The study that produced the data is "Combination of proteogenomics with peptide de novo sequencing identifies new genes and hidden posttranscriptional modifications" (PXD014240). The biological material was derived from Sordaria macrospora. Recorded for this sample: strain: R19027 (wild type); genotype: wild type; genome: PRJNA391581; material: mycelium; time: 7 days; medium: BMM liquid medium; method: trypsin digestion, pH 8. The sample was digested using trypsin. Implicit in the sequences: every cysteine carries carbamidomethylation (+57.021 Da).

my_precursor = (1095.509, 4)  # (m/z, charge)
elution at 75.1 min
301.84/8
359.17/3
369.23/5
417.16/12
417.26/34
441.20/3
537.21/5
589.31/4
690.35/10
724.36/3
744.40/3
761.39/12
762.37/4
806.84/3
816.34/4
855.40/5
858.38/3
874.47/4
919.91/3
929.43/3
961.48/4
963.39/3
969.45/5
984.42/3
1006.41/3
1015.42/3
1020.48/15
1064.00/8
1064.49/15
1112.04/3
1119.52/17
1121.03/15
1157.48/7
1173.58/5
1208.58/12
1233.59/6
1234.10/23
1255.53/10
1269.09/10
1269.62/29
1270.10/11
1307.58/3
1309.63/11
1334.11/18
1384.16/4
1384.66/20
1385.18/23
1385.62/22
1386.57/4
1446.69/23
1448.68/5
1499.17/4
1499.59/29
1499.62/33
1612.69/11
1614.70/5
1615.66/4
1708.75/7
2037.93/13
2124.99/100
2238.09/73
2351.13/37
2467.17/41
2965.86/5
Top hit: FTQCFGDKGDVEDITEADIISTVEFDHTGNYLATGDKGGR
Probability: 99%
Modifications: only the fixed ones
Theoretical neutral mass: 4377.9972 Da
Explained intensity: 55%
Bonds covered: 20 of 39
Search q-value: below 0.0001
Neutral mass: 4378.007 Da
Stretches of unproven order: F1-C4, F5-K8, G9-V11, E12-D13, T15-E16, T22-D26, N30-Y31, G35-D36, K37-R40
Ion assignments: y4 (417.26), y6 (589.31), y7 (690.35), y8 (761.39), y9 (874.47), y12 (1208.58), y13 (1309.63), y14 (1446.69), y19 (2037.93), y20 (2124.99), y21 (2238.09), y22 (2351.13), y23++ (1233.59), y24++ (1269.09), y26++ (1384.16), b4 (537.21), b8 (984.42), b11 (1255.53), b13 (1499.62), b14 (1612.69), b14++ (806.84), b29++ (1614.70), b3-H2O (359.17), b18-NH3++ (1006.41), b20-NH3++ (1119.52), internal-TEAD (417.16)